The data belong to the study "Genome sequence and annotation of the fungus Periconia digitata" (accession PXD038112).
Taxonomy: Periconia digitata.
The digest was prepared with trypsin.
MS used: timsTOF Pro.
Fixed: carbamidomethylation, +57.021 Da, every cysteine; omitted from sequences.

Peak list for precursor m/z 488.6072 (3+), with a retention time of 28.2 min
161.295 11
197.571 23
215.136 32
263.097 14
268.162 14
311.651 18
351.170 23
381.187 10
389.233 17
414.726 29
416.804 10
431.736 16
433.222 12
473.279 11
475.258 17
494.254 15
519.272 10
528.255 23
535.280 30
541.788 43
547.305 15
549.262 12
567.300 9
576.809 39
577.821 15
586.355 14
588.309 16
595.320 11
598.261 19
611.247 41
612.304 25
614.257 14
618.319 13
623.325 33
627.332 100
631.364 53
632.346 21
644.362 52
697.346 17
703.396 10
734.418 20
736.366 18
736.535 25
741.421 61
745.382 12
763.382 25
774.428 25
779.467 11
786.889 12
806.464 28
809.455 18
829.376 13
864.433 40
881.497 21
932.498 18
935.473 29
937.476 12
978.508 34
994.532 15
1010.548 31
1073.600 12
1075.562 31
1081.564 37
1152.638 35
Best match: PLTAAELHLELEK, 95%
Precursor error: -2.3 ppm | Share of listed intensity explained: 23% | Backbone bonds with an ion: 7 of 12 | Species: Periconia digitata | Order not fixed by the main ion series: P1-L2, L7-H8, L9-E10, L11-K13
Assigned peaks: 389.23: y3, 576.81: y10^2, 618.32: y11-H2O^2, 627.33: y11^2, 631.36: y5, 881.50: y7, 1010.55: y8, 1075.56: b10, 1081.56: y9